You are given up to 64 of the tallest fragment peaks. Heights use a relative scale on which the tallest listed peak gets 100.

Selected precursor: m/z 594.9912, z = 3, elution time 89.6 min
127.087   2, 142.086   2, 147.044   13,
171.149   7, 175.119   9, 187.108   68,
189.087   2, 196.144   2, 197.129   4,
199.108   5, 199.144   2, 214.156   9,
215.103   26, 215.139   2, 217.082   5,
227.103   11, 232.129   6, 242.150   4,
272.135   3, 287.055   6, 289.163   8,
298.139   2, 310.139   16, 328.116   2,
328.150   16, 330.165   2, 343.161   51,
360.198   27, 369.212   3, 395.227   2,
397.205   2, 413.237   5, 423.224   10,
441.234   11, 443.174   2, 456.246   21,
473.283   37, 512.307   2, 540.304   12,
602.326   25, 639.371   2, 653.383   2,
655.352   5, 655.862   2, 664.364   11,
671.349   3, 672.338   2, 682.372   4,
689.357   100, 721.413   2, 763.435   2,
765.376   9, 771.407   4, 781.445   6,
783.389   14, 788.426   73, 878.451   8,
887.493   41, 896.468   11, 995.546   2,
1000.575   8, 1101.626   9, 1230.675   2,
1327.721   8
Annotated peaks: VV-CO internal at 171.149, y1+ at 175.119, a2+ at 187.108, SE-CO internal at 189.087, TI-H2O internal at 197.129, PE-CO internal at 199.108, VV internal at 199.144, QL-CO internal at 214.156, b2+ at 215.103, TI internal at 215.139, SE internal at 217.082, PE internal at 227.103, QL internal at 242.150, y2-NH3+ at 272.135, y2+ at 289.163, PET-H2O internal at 310.139, PET internal at 328.150, SEL internal at 330.165, b3+ at 343.161, y3+ at 360.198, LPET internal at 441.234, b4+ at 456.246, y4+ at 473.283, PETIV internal at 540.304, y5+ at 602.326, PETIVV internal at 639.371, y12++ at 664.364, y6-H2O+ at 671.349, y6-NH3+ at 672.338, y6+ at 689.357, b7-H2O+ at 765.376, b7+ at 783.389, y7+ at 788.426, y8+ at 887.493, b8+ at 896.468, b9+ at 995.546, y9+ at 1000.575, y10+ at 1101.626, y11+ at 1230.675, y12+ at 1327.721
What it could be: {"DVQLPETIVVSELANR": 0.99}
Modifications: none
Chemical formula: C77H131N21O27
Calculated mass: 1781.9523 Da
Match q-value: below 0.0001
Protein match: Translation initiation factor IF-2 (infB, A1B587)
Location: 266-281
Precursor neutral mass: 1781.952 Da
Residues whose order the peaks leave open: D1-V2

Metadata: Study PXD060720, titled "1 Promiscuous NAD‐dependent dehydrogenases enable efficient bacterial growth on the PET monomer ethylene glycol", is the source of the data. The specimen is from Paracoccus denitrificans SD1. Conditions of this sample: material: cells. Protease: trypsin. Instrument: Orbitrap Exploris 480; fragmentation: HCD.